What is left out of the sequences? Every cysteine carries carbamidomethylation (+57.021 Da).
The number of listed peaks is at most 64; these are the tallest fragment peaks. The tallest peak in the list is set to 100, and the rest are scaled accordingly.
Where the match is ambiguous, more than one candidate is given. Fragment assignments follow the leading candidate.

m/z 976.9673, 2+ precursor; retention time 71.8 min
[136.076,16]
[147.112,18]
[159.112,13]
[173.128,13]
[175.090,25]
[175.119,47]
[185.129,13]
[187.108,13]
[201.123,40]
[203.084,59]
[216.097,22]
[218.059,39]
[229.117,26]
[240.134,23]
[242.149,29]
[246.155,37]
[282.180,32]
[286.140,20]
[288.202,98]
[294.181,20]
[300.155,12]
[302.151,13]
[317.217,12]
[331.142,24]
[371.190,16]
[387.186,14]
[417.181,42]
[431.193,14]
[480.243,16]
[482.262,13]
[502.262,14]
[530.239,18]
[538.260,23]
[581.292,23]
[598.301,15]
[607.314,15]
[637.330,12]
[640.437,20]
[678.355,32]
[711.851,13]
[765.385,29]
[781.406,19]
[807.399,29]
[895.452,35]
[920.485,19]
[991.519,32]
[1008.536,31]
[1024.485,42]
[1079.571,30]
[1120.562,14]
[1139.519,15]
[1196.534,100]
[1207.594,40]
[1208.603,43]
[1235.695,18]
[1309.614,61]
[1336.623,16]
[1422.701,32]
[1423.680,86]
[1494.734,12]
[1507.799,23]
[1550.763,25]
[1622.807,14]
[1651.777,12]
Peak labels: 175.119 = y(1); 288.202 = y(2); 607.314 = y(5); 678.355 = y(6); 807.399 = y(7); 920.485 = y(8); 991.519 = y(9); 1120.562 = y(10); 1207.594 = y(11); 1651.777 = y(15); 203.084 = b(2); 302.151 = b(3); 417.181 = b(4); 175.090 = a(2); 286.140 = int AVD; 371.190 = int IEAG; 1208.603 = y(11) 13C
Sequence: MAVDISESEAIEAGFDLR
Certainty: very strong, 99%
Formula: C83H133N21O31S
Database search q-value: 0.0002

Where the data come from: The sample was taken from Sus scrofa domesticus. Heart tissue minced, Triton X-100 extraction into pellet (myofilaments) and supernatant, SDS solubilisation, FASP digestion, C18/SCX stage-tip fractionation; nanoLC-MS/MS on Q Exactive, C18 column, data-dependent acquisition, positive mode. Sample conditions: material: heart tissue (left ventricle); treatment: control (normobaric ventilation); extract: Triton X-100 insoluble pellet (myofilaments). Proteins were proteolysed with trypsin. Setup: Q Exactive, HCD.